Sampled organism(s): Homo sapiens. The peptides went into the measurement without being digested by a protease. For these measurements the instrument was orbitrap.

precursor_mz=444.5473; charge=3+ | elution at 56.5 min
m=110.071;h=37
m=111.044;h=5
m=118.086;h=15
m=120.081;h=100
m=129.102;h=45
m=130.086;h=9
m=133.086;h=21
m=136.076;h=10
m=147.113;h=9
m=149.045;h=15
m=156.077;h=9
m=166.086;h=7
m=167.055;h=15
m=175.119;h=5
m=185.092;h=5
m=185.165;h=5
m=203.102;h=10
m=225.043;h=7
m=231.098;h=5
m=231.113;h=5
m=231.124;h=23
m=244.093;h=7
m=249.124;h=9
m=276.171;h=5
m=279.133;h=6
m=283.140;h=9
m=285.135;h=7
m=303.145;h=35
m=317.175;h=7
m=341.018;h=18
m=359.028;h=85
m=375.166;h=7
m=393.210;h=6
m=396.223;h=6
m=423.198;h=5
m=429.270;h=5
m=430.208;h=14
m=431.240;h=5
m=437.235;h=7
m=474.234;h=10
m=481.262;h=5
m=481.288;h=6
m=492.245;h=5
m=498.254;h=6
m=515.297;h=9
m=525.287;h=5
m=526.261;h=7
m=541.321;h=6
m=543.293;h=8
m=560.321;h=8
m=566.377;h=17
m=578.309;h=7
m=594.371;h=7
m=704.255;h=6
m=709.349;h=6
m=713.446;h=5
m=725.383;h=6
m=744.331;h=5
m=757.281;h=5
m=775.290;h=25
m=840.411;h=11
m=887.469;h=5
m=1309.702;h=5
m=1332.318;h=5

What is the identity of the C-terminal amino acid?
Phenylalanine [F].

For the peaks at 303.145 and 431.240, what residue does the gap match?
For a gap of 128.095, the match is lysine (K), with residue mass 128.095.

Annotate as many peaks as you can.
[(110.07, "imm(H)"), (120.08, "imm(F)"), (166.09, "y1"), (285.14, "y2-H2O"), (303.15, "y2"), (431.24, "y3"), (474.23, "b4-H2O"), (492.25, "b4"), (578.31, "y4"), (709.35, "y5")]

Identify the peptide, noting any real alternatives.
KEFSMMFKHF, very high, 99%

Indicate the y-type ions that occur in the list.
y1, y2, y3, y4 and y5.

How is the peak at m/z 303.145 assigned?
At m/z 303.145: y2, corresponding to the last 2 residues (HF), charge 1+.

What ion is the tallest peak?
Assignment for m/z 120.081: imm(F), i.e. the immonium ion of phenylalanine.